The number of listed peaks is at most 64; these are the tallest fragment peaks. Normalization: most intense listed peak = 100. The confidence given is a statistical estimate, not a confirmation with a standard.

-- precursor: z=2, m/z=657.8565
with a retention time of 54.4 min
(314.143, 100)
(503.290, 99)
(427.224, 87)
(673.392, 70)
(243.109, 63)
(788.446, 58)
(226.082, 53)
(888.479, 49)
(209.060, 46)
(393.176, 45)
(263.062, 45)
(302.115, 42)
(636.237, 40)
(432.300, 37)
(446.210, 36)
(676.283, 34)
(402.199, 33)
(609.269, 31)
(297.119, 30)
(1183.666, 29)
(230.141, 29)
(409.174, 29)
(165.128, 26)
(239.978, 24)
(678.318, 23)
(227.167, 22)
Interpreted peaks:
y4+: 503.290
y6+ +AV: 673.392
y8+ +TN: 888.479
b2+ +NQ: 243.109
b3+ +A: 314.143
b4+ +I: 427.224
b2-NH3+: 226.082
b3-NH3+: 297.119
Rank 1: NQAITNAVNTIR
P(correct): 0.90
PTMs: none
Monoisotopic mass: 1313.7052 Da
Precursor error: -5.1 ppm
Explained intensity: 47%
Bonds covered: 5 of 11
Residues whose order the peaks leave open: N1-Q2, T5-N6, A7-V8, N9-R12

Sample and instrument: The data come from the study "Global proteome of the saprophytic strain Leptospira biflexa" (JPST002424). Experimental condition: organism: Leptospira biflexa; strain: serovar Patoc strain Patoc 1 (Paris); fraction: gel section 7. Digestion was done with trypsin. Measurements were performed with Q Exactive as the instrument.